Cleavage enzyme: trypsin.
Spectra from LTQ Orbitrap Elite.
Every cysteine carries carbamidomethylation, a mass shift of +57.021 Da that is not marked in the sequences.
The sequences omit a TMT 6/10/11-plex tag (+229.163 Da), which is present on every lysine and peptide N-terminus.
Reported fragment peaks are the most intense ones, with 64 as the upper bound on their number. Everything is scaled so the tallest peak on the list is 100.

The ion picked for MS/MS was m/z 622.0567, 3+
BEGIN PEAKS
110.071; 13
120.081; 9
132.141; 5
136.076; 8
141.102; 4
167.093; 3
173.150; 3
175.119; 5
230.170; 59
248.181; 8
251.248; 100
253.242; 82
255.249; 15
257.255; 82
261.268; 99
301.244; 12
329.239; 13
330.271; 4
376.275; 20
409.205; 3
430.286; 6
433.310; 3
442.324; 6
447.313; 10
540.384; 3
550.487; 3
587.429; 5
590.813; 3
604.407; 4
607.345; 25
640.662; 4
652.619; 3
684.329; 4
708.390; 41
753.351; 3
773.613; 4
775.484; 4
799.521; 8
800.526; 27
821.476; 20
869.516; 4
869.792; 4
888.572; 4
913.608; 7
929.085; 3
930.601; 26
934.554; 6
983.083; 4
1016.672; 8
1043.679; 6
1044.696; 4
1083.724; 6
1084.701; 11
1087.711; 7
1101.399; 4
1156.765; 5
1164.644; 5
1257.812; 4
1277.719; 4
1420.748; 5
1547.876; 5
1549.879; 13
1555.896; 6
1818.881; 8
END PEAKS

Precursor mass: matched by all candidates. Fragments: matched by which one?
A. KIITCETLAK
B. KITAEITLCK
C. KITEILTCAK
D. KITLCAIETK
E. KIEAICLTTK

The peptide is KITEILTCAK (C). Tally of matched b and y ions: 5 for A, 4 for B, 13 for C, 4 for D and 4 for E.

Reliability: 0.99
Peak assignments:
ion	m/z
whole tag	230.170
y4	708.390
b4	930.601
y3	607.345
y1	376.275
y5	821.476
y2	447.313
y2-NH3	430.286
b5	1043.679
y6	934.554
b1	587.429
b6	1156.765
y8	1164.644
b7	1257.812
y9	1277.719